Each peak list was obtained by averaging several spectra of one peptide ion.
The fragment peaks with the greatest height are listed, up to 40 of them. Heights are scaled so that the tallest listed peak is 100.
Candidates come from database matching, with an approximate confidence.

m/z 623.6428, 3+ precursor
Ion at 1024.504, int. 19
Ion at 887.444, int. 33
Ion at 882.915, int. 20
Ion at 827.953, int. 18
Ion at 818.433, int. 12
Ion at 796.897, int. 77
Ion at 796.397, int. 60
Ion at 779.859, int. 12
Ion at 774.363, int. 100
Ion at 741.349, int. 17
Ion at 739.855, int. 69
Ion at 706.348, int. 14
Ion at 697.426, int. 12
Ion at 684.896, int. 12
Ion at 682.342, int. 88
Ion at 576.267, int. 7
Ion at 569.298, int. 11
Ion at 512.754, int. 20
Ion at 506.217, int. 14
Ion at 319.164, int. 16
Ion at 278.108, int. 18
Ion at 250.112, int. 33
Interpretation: NYLDPELHLPTAADSGR
Estimated confidence: 99%
Runners-up: none found
Formula: C81H125N23O28 | Bonds covered: 9 of 16
Fragment ions:
- y8, 774.36
- y13++, 682.34
- y15++ isotope, 796.90
- y14++, 739.86
- y15++, 796.40
- y9, 887.44
- a2, 250.11
- y10++, 512.75
- y10, 1024.50
- b2, 278.11
- y3, 319.16
- b4, 506.22
- y11++, 569.30
- y6, 576.27

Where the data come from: Biological source: Zea mays. Fragmentation was done with CID.